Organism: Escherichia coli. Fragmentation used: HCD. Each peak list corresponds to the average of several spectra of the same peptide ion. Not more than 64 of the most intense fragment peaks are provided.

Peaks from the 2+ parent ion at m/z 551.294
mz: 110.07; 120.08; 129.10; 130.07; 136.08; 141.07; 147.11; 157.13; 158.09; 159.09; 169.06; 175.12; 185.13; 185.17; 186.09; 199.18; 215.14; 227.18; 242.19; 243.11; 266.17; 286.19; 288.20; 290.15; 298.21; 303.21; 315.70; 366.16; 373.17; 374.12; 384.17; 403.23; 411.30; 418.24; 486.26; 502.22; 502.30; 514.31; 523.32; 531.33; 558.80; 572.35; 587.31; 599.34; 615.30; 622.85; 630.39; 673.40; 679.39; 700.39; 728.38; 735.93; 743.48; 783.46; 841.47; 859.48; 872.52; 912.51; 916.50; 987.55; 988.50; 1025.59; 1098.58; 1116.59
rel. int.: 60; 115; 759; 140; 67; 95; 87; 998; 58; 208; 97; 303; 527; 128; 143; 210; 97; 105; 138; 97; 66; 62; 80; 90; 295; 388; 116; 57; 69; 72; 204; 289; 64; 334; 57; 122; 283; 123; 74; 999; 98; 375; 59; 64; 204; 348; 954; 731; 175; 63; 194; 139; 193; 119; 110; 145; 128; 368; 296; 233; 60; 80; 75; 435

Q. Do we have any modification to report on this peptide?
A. No, none.

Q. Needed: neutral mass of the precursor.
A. 1100.573 Da; that is (m/z − 1.00728) times 2.

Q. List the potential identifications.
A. {"ANGWTGNILR": "near certain"}

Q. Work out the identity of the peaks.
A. y1 175.12, y2 288.20, y5 572.35, y6 673.40, y7 859.48, y8 916.50, b2 186.09, b3 243.11, y7-H2O 841.47, b2-NH3 169.06, a2 158.09, immonium W 159.09

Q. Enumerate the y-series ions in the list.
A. y1, y2, y5, y6, y7 and y8.

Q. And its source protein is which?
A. Uncharacterized oxidoreductase YdhV (ydhV, P76192), residues 2 to 11.

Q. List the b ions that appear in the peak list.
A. b2 and b3.

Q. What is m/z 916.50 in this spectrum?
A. m/z 916.50: y8, the last 8 residues (GWTGNILR), charge 1+.